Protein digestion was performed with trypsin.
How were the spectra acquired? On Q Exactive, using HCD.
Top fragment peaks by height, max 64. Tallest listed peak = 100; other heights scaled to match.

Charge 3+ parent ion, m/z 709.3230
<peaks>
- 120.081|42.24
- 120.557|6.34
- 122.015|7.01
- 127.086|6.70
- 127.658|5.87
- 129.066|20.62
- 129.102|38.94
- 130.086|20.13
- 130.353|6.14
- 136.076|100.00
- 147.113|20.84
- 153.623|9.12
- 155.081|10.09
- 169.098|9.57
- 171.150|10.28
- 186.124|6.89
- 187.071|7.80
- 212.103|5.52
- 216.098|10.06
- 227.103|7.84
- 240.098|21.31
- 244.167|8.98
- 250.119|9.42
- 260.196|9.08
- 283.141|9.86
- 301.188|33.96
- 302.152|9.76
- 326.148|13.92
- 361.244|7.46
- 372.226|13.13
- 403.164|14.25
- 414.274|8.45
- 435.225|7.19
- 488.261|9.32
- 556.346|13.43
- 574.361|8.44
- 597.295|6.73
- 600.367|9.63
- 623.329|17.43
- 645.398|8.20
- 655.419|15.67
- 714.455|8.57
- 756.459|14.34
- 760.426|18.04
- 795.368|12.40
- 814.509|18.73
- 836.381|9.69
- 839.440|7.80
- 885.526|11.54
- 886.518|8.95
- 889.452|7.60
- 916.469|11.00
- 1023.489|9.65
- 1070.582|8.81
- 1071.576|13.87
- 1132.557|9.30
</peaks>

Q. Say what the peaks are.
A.
- y1-H2O+, 129.102
- y1-NH3+, 130.086
- imm Y, 136.076
- y1+, 147.113
- a2+, 212.103
- b2+, 240.098
- y2+, 260.196
- y3+, 361.244
- b3+, 403.164
- y5-H2O+, 556.346
- y5+, 574.361
- y6+, 645.398
- y7+, 760.426
- y8+, 889.452
- y10+, 1132.557

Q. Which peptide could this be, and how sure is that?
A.
* (pyro)-QQYGENYKENEDAVNTIK: 90%

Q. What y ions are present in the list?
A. y1, y2, y3, y5, y6, y7, y8 and y10.

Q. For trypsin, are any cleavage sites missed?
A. Number missed: 1, directly after K8.

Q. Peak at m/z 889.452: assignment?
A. That's y8+ at m/z 889.452, in other words the last 8 residues (EDAVNTIK), charge 1+.